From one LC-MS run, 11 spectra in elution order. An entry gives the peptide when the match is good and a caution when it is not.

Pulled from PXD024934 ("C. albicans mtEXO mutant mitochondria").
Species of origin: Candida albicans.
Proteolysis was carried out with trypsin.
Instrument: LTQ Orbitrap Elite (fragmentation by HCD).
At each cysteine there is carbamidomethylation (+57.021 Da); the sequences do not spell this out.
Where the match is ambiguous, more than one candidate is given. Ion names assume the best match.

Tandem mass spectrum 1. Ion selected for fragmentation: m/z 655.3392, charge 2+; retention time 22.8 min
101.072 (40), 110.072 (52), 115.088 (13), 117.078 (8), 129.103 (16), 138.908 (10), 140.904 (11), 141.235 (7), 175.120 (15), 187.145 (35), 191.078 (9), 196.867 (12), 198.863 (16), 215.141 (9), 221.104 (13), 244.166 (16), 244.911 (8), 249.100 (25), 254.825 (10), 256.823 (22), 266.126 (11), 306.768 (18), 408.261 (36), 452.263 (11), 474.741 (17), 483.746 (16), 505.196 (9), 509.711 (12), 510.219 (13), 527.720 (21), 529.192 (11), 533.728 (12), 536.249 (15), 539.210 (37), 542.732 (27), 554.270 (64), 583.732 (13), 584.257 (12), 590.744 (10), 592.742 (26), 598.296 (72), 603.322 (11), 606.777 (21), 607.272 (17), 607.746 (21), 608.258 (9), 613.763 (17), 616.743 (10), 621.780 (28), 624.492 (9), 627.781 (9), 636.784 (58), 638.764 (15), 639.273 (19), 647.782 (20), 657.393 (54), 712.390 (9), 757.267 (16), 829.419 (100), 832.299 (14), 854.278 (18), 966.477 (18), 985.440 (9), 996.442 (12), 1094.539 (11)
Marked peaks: 175.120 y1+ +R; 603.322 y5+; 829.419 y7+ +PE; 966.477 y8+ +H; 483.746 y8++; 1094.539 y9+ +Q; 215.141 b2+ +TI; 474.741 y8-H2O++; 187.145 a2+; 101.072 Q immonium; 110.072 H immonium
Candidate: TIQHPESQVNR with an M+1 precursor 98%
PTMs: none | Formula: C54H89N19O19 | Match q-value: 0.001 | From protein: Target of rapamycin complex subunit LST8 (CAALFM_CR06090WA, Q59V90) | Order taken from the database: T1-I2, P5-E6, S7-N10

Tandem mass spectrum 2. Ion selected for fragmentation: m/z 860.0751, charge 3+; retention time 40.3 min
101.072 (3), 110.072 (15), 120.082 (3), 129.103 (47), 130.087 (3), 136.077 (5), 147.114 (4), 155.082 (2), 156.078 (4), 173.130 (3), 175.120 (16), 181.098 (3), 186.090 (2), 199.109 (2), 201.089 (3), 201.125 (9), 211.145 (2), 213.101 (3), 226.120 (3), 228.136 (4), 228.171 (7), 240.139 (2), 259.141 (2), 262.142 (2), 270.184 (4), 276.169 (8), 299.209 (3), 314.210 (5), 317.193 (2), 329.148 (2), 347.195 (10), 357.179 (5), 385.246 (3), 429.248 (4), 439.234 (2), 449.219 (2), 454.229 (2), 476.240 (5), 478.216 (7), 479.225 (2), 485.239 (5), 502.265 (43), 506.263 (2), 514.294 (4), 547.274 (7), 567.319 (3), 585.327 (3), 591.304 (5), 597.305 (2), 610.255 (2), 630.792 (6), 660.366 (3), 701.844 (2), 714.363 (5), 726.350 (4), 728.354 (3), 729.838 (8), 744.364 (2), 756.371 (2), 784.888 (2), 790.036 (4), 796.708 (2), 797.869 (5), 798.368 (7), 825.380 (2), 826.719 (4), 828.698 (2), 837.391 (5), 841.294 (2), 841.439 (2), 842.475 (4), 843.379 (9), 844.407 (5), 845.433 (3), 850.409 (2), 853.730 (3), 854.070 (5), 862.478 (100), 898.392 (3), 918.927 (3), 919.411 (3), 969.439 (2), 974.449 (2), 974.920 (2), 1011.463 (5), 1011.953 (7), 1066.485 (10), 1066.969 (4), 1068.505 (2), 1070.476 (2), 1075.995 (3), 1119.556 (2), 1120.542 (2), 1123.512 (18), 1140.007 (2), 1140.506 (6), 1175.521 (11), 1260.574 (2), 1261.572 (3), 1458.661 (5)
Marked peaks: 175.120 y1+ +R; 276.169 y2+ +T; 597.305 y5+ +SSF; 726.350 y6+ +E; 898.392 y8+ +GD; 969.439 y9+ +A; 1066.485 y10+ +P; 1123.512 y11+ +G; 1260.574 y12+ +H; 630.792 y12++; 1458.661 y14+ +PT; 729.838 y14++; 837.391 y16++ +SQ; 918.927 y17++ +Y; 1011.463 y19++ +GQ; 1140.007 y21++ +EQ; 1175.521 y22++ +A; 826.719 y23+++ +K; 228.171 b2+ +VK; 299.209 b3+ +A; 1119.556 b10+; 756.371 b14++; 259.141 y2-NH3+; 1066.969 y20-NH3++; 211.145 b2-NH3+; 974.449 b9-NH3+; 853.730 parent-H2O+++; 854.070 parent-NH3+++; 226.120 int(GPA); 329.148 int(AEQ); 101.072 Q immonium; 110.072 H immonium; 120.082 F immonium; 136.077 Y immonium; 1140.506 y21++ iso1; 1261.572 y12+ iso1
Candidate: VKAEQGQYSQPTHGPAGDESSFTR with an M+1 precursor 98%
PTMs: none | Formula: C109H165N33O40 | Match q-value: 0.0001 | From protein: Protein SUR7 (SUR7, Q5A4M8) | Order taken from the database: E4-Q5, G6-Q7, S9-Q10, P11-T12, G17-D18, S20-F22

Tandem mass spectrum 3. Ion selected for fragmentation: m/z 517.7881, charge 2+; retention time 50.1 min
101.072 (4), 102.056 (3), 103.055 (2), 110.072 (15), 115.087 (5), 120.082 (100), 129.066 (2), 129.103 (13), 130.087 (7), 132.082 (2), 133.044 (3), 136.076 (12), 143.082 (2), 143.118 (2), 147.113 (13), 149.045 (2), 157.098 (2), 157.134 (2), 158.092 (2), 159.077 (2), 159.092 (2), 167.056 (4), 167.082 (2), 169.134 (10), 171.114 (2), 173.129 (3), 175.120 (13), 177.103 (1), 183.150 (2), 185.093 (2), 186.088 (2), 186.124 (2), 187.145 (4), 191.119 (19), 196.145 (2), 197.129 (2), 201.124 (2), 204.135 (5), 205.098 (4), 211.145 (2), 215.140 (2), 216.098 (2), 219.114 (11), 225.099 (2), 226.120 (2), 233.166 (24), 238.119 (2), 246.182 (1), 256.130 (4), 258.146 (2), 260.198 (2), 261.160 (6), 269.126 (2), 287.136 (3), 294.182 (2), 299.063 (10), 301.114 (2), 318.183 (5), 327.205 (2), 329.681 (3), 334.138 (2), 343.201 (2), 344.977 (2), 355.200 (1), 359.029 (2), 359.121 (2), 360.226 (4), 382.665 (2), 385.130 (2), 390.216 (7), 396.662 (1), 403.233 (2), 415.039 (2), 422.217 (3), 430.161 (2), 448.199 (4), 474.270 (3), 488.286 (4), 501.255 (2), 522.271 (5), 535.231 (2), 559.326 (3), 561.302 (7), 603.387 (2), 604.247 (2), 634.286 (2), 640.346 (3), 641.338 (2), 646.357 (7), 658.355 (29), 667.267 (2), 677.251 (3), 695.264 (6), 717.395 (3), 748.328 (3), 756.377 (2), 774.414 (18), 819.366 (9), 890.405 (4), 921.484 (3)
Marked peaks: 147.113 y1+ +K; 246.182 y2+ +V; 360.226 y3+ +N; 488.286 y5+ +GA; 559.326 y6+ +A; 646.357 y7+ +S; 717.395 y8+ +A; 774.414 y9+ +G; 921.484 y10+ +F; 261.160 b2+ +LF; 318.183 b3+ +G; 129.103 y1-H2O+; 130.087 y1-NH3+; 343.201 y3-NH3+; 233.166 a2+; 216.098 int(GAS); 287.136 int(GASA); 120.082 F immonium
Candidate: LFGASAGANVK 99%
PTMs: none | Formula: C46H75N13O14 | Error: +5.8 ppm | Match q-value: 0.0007 | From protein: Cytochrome c peroxidase, mitochondrial (CCP1, Q5AEN1) | Order taken from the database: G7-A8

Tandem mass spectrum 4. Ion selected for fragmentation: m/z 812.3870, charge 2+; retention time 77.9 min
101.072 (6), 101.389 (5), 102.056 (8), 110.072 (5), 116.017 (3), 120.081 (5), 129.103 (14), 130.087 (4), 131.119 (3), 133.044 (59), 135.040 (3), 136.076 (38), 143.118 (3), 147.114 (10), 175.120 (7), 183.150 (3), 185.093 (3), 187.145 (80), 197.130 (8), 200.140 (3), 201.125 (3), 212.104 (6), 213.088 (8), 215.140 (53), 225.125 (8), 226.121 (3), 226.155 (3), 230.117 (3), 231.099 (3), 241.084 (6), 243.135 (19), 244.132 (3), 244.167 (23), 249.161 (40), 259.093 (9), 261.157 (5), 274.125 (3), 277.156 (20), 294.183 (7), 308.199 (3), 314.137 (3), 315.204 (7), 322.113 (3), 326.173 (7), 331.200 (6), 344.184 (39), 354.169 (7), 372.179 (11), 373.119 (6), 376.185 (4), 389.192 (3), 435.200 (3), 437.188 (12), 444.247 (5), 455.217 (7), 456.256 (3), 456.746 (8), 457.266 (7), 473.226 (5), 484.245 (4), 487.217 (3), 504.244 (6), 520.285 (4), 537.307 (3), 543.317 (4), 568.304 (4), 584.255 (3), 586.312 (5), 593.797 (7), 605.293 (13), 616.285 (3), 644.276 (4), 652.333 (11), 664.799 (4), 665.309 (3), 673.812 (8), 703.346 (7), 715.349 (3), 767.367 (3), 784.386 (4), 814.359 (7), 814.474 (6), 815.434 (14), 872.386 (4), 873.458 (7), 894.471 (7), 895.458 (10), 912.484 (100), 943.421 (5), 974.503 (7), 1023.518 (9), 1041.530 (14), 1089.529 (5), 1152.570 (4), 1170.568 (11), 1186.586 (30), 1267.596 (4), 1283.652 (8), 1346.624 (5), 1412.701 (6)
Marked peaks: 147.114 y1+ +K; 244.167 y2+ +P; 315.204 y3+ +A; 444.247 y4+ +E; 543.317 y5+ +V; 703.346 y6+ +C; 873.458 y8+ +GL; 974.503 y9+ +T; 1089.529 y10+ +D; 1186.586 y11+ +P; 593.797 y11++; 1346.624 y12+ +C; 673.812 y12++; 277.156 b2+ +YL; 437.188 b3+ +C; 129.103 y1-H2O+; 130.087 y1-NH3+; 226.155 y2-H2O+; 664.799 y12-H2O++; 249.161 a2+; 314.137 int(PDT); 373.119 int(CPD); 484.245 int(PDTGL); 644.276 int(PDTGLC); 102.056 E immonium; 133.044 C(cam) immonium; 136.076 Y immonium
Candidate: YLCPDTGLCVEAPK with an M+1 precursor 99%
PTMs: only the fixed ones | Formula: C70H111N17O23S2 | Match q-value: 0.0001 | From protein: Long chronological lifespan protein 2 (LCL2, Q59PT4) | Order taken from the database: Y1-L2, G7-L8

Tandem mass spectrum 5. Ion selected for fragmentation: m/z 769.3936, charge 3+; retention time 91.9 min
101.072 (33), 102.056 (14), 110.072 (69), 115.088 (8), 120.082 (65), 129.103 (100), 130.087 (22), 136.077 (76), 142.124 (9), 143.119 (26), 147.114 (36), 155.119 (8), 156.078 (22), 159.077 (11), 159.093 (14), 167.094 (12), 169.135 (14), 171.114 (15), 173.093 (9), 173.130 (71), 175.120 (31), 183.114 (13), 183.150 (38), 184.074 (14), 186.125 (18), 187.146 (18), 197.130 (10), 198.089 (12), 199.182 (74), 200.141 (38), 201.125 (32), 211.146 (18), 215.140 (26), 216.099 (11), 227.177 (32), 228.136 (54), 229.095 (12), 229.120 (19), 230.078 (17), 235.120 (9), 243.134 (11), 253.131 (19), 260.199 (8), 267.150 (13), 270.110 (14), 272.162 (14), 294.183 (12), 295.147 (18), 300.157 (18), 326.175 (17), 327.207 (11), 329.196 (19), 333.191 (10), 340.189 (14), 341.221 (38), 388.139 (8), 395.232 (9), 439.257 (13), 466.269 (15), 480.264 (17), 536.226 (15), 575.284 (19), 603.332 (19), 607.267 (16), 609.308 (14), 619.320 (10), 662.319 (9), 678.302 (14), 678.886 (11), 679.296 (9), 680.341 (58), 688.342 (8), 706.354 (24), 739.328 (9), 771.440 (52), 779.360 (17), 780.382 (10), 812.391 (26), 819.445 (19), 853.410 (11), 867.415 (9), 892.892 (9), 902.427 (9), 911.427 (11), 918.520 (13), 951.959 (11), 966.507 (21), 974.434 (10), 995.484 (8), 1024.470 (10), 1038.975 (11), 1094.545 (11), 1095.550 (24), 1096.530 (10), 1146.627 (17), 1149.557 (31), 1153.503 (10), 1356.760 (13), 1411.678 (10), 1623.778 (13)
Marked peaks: 147.114 y1+ +K; 294.183 y2+ +F; 395.232 y3+ +T; 466.269 y4+ +A; 603.332 y5+ +H; 966.507 y8+ +SYL; 1095.550 y9+ +E; 706.354 y12++ +STQ; 1623.778 y14+ +PD; 812.391 y14++; 227.177 b2+ +II; 341.221 b3+ +N; 129.103 y1-H2O+; 130.087 y1-NH3+; 199.182 a2+; 101.072 Q immonium; 102.056 E immonium; 110.072 H immonium; 120.082 F immonium; 136.077 Y immonium
Candidate: IININNPDSTQESYLHATFK with an M+1 precursor 98%
PTMs: none | Formula: C102H157N27O34 | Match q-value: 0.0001 | From protein: MAP kinase kinase kinase (SSK2, A0A1D8PM87) | Order taken from the database: I4-N6, P7-D8, S9-Q11, S13-L15

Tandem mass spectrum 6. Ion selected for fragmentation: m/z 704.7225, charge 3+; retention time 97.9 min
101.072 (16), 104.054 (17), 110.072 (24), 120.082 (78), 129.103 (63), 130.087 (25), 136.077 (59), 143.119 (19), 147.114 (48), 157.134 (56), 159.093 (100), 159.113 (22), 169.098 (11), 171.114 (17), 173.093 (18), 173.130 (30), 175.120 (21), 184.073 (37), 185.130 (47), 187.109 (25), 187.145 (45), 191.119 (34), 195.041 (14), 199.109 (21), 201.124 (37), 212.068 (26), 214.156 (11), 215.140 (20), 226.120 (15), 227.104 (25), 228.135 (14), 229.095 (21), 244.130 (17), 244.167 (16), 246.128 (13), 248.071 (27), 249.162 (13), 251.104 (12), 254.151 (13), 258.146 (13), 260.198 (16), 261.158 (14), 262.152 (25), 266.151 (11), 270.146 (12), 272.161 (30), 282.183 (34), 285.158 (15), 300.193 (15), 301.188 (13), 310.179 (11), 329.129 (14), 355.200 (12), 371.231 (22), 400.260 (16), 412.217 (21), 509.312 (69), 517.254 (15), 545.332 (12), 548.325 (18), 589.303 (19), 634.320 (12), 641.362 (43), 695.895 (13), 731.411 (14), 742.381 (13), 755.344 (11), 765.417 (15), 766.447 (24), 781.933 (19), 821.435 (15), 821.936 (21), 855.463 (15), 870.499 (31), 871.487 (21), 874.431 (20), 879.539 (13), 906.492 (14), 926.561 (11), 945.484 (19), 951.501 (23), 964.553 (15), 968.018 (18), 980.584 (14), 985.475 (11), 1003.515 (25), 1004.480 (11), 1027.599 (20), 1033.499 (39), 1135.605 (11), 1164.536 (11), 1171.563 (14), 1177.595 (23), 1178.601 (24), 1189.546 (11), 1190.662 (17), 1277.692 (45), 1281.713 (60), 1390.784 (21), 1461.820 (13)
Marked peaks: 147.114 y1+ +K; 260.198 y2+ +L; 545.332 y5+ +GEV; 870.499 y8+ +PLD; 1281.713 y12+; 641.362 y12++; 821.435 y15++ +SCI; 906.492 y17++ +AV; 187.109 b2+ +VS; 300.193 b3+ +L; 371.231 b4+ +A; 129.103 y1-H2O+; 130.087 y1-NH3+; 980.584 y9-H2O+; 169.098 b2-H2O+; 282.183 b3-H2O+; 159.113 a2+; 821.936 y15++ iso1
Candidate: VSLAVSCIPADKPLDGEVLK with an M+1 precursor 90%
PTMs: only the fixed ones | Formula: C93H159N23O30S | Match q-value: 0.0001 | From protein: Pentafunctional AROM polypeptide (ARO1, Q5AME2) | Order taken from the database: V1-S2, S6-I8, P9-K12, P13-D15, G16-V18

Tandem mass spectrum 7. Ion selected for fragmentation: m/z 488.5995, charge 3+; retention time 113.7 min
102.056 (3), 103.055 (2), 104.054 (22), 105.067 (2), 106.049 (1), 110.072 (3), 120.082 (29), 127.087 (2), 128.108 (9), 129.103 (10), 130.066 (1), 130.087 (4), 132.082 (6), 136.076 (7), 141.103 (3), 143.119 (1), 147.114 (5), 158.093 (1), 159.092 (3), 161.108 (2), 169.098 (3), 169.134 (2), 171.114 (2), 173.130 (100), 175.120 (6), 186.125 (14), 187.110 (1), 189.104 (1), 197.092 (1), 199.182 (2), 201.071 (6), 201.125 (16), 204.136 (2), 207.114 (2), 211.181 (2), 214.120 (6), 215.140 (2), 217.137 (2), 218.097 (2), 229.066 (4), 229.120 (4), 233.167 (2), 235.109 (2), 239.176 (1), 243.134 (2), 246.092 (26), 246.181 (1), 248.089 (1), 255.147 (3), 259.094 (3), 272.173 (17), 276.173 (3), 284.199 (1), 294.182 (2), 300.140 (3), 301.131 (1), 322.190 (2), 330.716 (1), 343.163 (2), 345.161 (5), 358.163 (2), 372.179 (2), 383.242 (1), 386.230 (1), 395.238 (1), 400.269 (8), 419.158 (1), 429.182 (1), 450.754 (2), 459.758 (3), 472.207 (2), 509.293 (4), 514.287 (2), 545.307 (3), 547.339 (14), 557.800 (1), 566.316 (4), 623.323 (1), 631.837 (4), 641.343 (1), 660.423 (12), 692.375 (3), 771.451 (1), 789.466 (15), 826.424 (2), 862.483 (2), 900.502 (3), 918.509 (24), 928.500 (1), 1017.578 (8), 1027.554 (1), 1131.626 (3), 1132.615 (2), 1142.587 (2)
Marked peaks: 175.120 y1+ +R; 272.173 y2+ +P; 400.269 y3+ +K; 547.339 y4+ +F; 660.423 y5+ +L; 330.716 y5++; 789.466 y6+ +E; 395.238 y6++; 918.509 y7+ +E; 459.758 y7++; 1017.578 y8+ +V; 509.293 y8++; 1131.626 y9+ +N; 566.316 y9++; 631.837 y10++ +M; 201.125 b2+ +SI; 158.093 y1-NH3+; 255.147 y2-NH3+; 383.242 y3-NH3+; 771.451 y6-H2O+; 386.230 y6-H2O++; 900.502 y7-H2O+; 450.754 y7-H2O++; 557.800 y9-NH3++; 623.323 y10-NH3++; 429.182 b4-NH3+; 173.130 a2+; 186.125 int(NV-CO); 214.120 int(NV); 215.140 int(EL-CO); 218.097 int(MN-CO); 229.120 int(VE); 243.134 int(EL); 246.092 int(MN); 259.094 int(EE); 276.173 int(FK); 343.163 int(NVE); 345.161 int(MNV); 358.163 int(VEE); 372.179 int(EEL); 472.207 int(NVEE); 102.056 E immonium; 104.054 M immonium; 120.082 F immonium
Candidate: SIMNVEELFKPR with an M+1 precursor 99%
PTMs: none | Formula: C65H107N17O19S | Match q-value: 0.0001 | From protein: Altered inheritance of mitochondria protein 9, mitochondrial (AIM9, Q5A922) | Order taken from the database: S1-I2

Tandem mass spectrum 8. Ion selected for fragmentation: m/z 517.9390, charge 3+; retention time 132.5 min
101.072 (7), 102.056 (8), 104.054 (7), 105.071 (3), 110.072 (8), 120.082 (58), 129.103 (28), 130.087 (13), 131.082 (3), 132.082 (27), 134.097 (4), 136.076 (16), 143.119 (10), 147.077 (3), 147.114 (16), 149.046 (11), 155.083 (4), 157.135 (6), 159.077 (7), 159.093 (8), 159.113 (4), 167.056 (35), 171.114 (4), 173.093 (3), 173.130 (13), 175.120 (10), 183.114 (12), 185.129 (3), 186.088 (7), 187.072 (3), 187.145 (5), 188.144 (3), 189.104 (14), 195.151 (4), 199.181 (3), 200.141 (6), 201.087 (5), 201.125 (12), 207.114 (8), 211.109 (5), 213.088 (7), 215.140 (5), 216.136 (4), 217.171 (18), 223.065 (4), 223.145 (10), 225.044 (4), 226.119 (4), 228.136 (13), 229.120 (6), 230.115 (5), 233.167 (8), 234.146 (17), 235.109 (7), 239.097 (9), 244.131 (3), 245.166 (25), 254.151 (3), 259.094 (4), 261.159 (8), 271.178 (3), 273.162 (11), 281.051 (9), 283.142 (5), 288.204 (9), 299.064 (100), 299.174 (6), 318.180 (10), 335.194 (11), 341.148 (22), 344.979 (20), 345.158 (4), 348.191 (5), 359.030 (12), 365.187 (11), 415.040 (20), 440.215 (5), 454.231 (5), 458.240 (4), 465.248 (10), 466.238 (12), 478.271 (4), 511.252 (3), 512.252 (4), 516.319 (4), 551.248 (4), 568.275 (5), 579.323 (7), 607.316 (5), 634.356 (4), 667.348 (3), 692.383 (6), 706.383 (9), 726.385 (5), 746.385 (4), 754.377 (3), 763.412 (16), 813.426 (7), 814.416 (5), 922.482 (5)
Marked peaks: 147.114 y1+ +K; 234.146 y2+ +S; 335.194 y3+ +T; 466.238 y4+ +M; 579.323 y5+ +L; 726.385 y6+ +F; 813.426 y7+ +S; 228.136 b2+ +LN; 440.215 b4+ +PD; 568.275 b5+ +Q; 667.348 b6+ +V; 129.103 y1-H2O+; 130.087 y1-NH3+; 216.136 y2-H2O+; 159.093 y3-H2O++; 211.109 b2-NH3+; 551.248 b5-NH3+; 200.141 a2+; 299.174 int(QVA); 341.148 int(PDQ); 348.191 int(SFL); 511.252 int(PDQVA); 101.072 Q immonium; 104.054 M immonium; 120.082 F immonium; 512.252 int(PDQVA) iso1
Candidate: LNPDQVASFLMTSK with an M+1 precursor 99%
PTMs: none | Formula: C68H111N17O22S | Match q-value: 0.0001 | From protein: Cta3p (CTA3, A0A1D8PF53) | Order taken from the database: L1-N2, P3-D4

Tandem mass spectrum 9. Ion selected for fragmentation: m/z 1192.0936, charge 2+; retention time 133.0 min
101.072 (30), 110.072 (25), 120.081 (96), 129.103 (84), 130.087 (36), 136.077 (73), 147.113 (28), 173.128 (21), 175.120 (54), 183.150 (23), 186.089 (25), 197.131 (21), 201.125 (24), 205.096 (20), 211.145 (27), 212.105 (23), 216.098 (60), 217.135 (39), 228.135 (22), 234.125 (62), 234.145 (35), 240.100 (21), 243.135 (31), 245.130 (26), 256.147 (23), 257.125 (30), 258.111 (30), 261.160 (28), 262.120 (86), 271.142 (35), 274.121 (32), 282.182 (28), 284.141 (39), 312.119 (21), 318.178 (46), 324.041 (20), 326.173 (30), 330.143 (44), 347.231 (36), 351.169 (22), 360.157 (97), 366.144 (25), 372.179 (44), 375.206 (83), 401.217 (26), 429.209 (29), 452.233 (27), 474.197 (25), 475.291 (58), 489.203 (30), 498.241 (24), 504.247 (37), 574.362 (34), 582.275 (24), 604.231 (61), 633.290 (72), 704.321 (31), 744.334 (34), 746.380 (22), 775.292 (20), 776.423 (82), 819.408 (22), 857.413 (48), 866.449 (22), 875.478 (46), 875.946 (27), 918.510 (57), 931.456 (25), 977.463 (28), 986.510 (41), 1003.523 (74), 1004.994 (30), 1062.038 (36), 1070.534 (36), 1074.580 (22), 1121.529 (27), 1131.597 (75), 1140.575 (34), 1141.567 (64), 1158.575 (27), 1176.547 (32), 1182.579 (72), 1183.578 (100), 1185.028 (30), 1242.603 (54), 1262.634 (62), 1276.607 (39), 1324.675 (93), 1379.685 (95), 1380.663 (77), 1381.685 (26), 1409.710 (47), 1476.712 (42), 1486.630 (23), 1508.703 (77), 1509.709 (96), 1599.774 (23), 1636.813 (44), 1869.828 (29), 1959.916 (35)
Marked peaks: 175.120 y1+ +R; 452.233 y3+ +NY; 744.334 y5+ +YE; 857.413 y6+ +L; 1070.534 y8+ +NV; 1141.567 y9+ +A; 1242.603 y10+ +T; 1379.685 y11+ +H; 1508.703 y12+ +E; 1636.813 y13+ +K; 262.120 b2+ +NF; 375.206 b3+ +L; 504.247 b4+ +E; 633.290 b5+ +E; 746.380 b6+ +L; 1003.523 b8+ +KE; 1140.575 b9+ +H; 866.449 y14-H2O++; 931.456 y15-NH3++; 234.125 a2+; 1182.579 parent-H2O++; 372.179 int(LEE); 110.072 H immonium; 120.081 F immonium; 136.077 Y immonium; 1509.709 y12+ iso1
Candidate: NFLEELKEHTANVLYENYR with an M+1 precursor 99%
PTMs: none | Formula: C107H160N28O34 | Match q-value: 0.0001 | From protein: Cell division control protein 3 (CDC3, P39826) | Order taken from the database: N1-F2, N12-V13, Y15-E16, N17-Y18

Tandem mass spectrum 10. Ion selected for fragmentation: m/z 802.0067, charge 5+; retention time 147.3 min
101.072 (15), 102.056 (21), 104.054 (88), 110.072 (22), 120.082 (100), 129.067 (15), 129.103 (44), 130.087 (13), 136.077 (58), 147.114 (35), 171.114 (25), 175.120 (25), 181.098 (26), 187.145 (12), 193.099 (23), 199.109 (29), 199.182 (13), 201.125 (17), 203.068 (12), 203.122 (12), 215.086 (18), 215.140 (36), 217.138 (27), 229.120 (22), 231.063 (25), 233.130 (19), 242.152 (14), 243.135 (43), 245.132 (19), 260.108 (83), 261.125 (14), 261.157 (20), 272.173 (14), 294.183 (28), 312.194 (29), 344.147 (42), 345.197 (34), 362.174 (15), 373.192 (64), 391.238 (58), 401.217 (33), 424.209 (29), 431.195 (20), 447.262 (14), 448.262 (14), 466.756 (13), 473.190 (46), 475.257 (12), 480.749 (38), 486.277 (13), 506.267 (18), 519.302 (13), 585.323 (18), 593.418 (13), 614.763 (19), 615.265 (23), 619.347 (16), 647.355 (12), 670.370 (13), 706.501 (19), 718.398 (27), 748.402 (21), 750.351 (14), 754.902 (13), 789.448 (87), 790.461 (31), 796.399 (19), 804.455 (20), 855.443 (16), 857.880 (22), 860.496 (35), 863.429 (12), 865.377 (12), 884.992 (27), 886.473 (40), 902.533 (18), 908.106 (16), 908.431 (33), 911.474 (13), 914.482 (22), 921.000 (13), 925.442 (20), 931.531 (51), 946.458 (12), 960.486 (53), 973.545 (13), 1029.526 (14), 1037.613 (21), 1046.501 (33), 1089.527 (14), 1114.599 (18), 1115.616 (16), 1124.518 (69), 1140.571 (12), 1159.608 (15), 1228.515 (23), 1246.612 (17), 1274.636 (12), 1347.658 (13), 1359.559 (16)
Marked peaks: 147.114 y1+ +K; 391.238 y3+ +IM; 448.262 y4+ +G; 585.323 y5+ +H; 914.482 y8+ +SEL; 1114.599 y10+ +SL; 231.063 b2+ +DD; 344.147 b3+ +L; 473.190 b4+ +E; 129.103 y1-H2O+; 130.087 y1-NH3+; 261.125 y2-NH3+; 203.068 a2+; 101.072 Q immonium; 102.056 E immonium; 104.054 M immonium; 110.072 H immonium
Candidate: DDLEIPENIHQQLIECTDGIDKVNVSLSELHGIMK with an M+3 precursor 40%; else DDLEIPENIHQQLIECTDGIDKVN[Deamidated]VSLSELHGIMK with an M+2 precursor 40%; else other 20%
From protein: ATP-dependent RNA helicase MSS116, mitochondrial (MSS116, Q5APM7)

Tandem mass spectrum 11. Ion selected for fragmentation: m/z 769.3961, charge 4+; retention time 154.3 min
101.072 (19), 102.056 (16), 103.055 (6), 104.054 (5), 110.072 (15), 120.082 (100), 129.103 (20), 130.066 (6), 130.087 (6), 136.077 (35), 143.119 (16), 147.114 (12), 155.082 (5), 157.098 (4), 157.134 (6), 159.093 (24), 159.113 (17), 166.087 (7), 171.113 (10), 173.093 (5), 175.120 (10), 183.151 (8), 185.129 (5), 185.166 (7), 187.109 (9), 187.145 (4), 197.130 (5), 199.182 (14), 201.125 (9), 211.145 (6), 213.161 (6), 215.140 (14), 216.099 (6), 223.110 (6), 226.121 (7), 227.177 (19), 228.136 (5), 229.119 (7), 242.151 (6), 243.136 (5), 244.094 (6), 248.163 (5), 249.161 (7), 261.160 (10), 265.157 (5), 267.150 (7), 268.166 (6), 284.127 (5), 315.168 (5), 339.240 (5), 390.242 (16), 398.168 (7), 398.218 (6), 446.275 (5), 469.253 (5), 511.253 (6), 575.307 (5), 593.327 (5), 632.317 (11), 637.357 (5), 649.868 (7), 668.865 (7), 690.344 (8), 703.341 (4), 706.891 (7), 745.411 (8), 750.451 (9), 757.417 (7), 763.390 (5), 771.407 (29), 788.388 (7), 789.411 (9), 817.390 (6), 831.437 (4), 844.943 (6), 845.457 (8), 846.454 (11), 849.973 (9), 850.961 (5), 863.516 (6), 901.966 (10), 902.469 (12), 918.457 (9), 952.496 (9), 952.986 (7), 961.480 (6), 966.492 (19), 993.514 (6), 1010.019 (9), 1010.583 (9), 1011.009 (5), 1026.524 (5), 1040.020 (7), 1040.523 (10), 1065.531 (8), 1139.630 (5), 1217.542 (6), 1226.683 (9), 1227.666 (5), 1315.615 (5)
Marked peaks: 147.114 y1+ +K; 261.160 y2+ +N; 398.218 y3+ +H; 469.253 y4+ +A; 632.317 y5+ +Y; 745.411 y6+ +I; 846.454 y7+ +T; 993.514 y8+ +F; 593.327 b9++; 649.868 b10++ +I; 706.891 b11++ +N; 771.407 b12++ +E; 844.943 b13++ +F; 901.966 b14++ +N; 966.492 b15++ +E; 1040.020 b16++ +F; 129.103 y1-H2O+; 130.087 y1-NH3+; 1040.523 y17-NH3++; 101.072 Q immonium; 102.056 E immonium; 110.072 H immonium; 120.082 F immonium; 136.077 Y immonium; 902.469 b14++ iso1
Candidate: RQEEIYRPLINEFNEFFTIYAHNK with an M+3 precursor 99%
PTMs: none | Formula: C142H207N37O40 | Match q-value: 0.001 | From protein: ATP synthase complex assembly protein (CAALFM_C102290CA, A0A1D8PCP8) | Order taken from the database: R1-L9